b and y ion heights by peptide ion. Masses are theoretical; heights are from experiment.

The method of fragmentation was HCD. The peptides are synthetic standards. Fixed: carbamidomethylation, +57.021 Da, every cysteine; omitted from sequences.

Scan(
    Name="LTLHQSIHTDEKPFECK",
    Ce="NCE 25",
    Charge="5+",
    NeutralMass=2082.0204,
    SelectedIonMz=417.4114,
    peakList=[(147.11, 5, "y1"), (215.14, 18, "b2"), (233.14, 2, "b4(2+)"), (307.14, 15, "y2"), (310.84, 2, "b8(3+)"), (340.66, 34, "y5(2+)"), (340.69, 1, "b6(2+)"), (430.86, 10, "y10(3+)"), (436.19, 5, "y3"), (469.23, 22, "y7(2+)"), (497.57, 7, "y12(3+)"), (526.74, 9, "y8(2+)"), (540.26, 12, "y13(3+)"), (577.26, 31, "y9(2+)"), (583.25, 11, "y4"), (585.94, 100, "y14(3+)"), (645.79, 14, "y10(2+)"), (680.31, 33, "y5"), (745.85, 3, "y12(2+)"), (809.88, 3, "y13(2+)"), (937.44, 2, "y7"), (1052.47, 2, "y8")]
)

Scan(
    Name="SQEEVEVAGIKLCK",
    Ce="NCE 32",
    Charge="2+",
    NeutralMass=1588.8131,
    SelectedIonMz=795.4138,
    peakList=[(147.11, 10, "y1"), (216.10, 100, "b2"), (307.14, 31, "y2"), (345.14, 44, "b3"), (420.23, 27, "y3"), (474.18, 50, "b4"), (509.29, 3, "y9(2+)"), (548.32, 47, "y4"), (558.83, 3, "y10(2+)"), (573.25, 15, "b5"), (623.35, 3, "y11(2+)"), (661.41, 7, "y5"), (687.87, 10, "y12(2+)"), (702.29, 12, "b6"), (718.43, 55, "y6"), (751.90, 2, "y13(2+)"), (789.47, 84, "y7"), (801.36, 7, "b7"), (872.40, 3, "b8"), (888.53, 52, "y8"), (929.42, 4, "b9"), (1017.58, 78, "y9"), (1042.51, 3, "b10"), (1116.64, 38, "y10"), (1245.69, 26, "y11"), (1283.68, 5, "b12"), (1374.73, 36, "y12"), (1443.71, 3, "b13")]
)

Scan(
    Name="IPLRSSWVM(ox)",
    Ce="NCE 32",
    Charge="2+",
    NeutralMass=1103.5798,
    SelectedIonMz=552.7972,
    peakList=[(166.05, 100, "y1"), (211.14, 3, "b2"), (265.12, 17, "y2"), (327.70, 1, "b6(2+)"), (420.74, 3, "b7(2+)"), (451.20, 1, "y3"), (470.27, 1, "b8(2+)"), (480.33, 2, "b4"), (496.26, 18, "y8(2+)"), (567.36, 1, "b5"), (654.39, 7, "b6"), (781.37, 4, "y6"), (840.47, 48, "b7"), (894.45, 12, "y7"), (939.54, 52, "b8"), (991.50, 30, "y8")]
)

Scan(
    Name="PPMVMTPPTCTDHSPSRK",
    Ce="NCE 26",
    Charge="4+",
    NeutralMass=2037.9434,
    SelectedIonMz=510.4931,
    peakList=[(147.11, 1, "y1"), (287.67, 2, "y5(2+)"), (326.15, 4, "b3"), (356.20, 2, "y6(2+)"), (425.22, 22, "b4"), (429.20, 4, "y11(3+)"), (461.55, 82, "y12(3+)"), (464.24, 8, "y8(2+)"), (487.30, 9, "y4"), (495.24, 12, "y13(3+)"), (544.25, 15, "y9(2+)"), (556.26, 38, "b5"), (574.33, 4, "y5"), (594.77, 16, "y10(2+)"), (643.30, 100, "y11(2+)"), (657.31, 45, "b6"), (691.83, 63, "y12(2+)"), (711.39, 5, "y6"), (742.35, 2, "y13(2+)"), (927.46, 13, "y8")]
)

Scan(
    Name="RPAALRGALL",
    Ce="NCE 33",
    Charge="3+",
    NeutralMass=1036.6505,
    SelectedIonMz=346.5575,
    peakList=[(127.58, 1, "b2(2+)"), (132.10, 81, "y1"), (245.19, 4, "y2"), (254.16, 28, "b2"), (255.16, 3, "b5(2+)"), (325.20, 13, "b3"), (333.21, 31, "b6(2+)"), (361.72, 66, "b7(2+)"), (396.24, 12, "b4"), (397.24, 100, "b8(2+)"), (453.79, 21, "b9(2+)"), (509.32, 12, "b5"), (529.35, 3, "y5"), (793.48, 17, "b8")]
)